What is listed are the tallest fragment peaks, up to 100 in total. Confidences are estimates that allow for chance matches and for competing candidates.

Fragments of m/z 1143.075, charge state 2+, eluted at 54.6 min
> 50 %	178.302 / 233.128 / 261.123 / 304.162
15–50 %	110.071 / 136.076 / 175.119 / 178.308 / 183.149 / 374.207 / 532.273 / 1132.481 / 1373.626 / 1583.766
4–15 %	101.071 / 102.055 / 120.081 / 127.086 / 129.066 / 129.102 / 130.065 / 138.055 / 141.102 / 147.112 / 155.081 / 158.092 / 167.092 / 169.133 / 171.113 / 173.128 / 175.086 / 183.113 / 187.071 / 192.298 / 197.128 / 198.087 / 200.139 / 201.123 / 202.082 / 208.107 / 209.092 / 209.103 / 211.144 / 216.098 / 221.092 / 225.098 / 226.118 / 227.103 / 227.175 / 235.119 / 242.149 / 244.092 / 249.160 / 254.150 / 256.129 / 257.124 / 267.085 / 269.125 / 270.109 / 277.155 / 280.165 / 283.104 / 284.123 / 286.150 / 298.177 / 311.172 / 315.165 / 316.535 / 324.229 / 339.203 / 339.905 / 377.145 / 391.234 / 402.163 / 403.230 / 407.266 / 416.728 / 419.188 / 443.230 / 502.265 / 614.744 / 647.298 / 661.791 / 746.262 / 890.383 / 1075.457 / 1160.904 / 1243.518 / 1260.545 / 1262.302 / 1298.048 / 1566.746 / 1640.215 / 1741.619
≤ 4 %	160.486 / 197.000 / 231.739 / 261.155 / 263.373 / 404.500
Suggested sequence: SIPYLQPIIQGANNEDIDER
Confidence: confident, 99%
PTMs: none | Chemical formula: C99H157N27O35 | Calculated monoisotopic mass: 2284.1335 Da | Backbone bonds with an ion: 13 of 19 | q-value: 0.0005 | Cleavage: one end was not made by the enzyme | Order not shown by the fragments: S1-I2, Y4-Q6, P7-I8, A12-N13, N14-E15
Peak assignments:
m/z 101.071: imm. Q
m/z 102.055: imm. E
m/z 136.076: imm. Y
m/z 158.092: y_1-NH3
m/z 173.128: a_2
m/z 175.119: y_1
m/z 183.113: b_2-H2O
m/z 201.123: b_2
m/z 257.124: int(QGA)
m/z 280.165: b_3-H2O
m/z 286.150: y_2-H2O
m/z 298.177: b_3
m/z 304.162: y_2
m/z 324.229: int(PII)
m/z 339.203: int(LQP)
m/z 374.207: int(IPY)
m/z 402.163: y_3-NH3
m/z 419.188: y_3
m/z 443.230: b_4-H2O
m/z 502.265: int(PYLQ)
m/z 532.273: y_4
m/z 647.298: y_5
m/z 890.383: y_7
m/z 1075.457: y_9
m/z 1132.481: y_10
m/z 1243.518: y_11-NH3
m/z 1260.545: y_11
m/z 1373.626: y_12
m/z 1566.746: y_14-NH3
m/z 1583.766: y_14

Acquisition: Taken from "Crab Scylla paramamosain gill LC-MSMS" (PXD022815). Sampled organism(s): Scylla paramamosain. Digested with trypsin. Acquired on Orbitrap Fusion Lumos with HCD.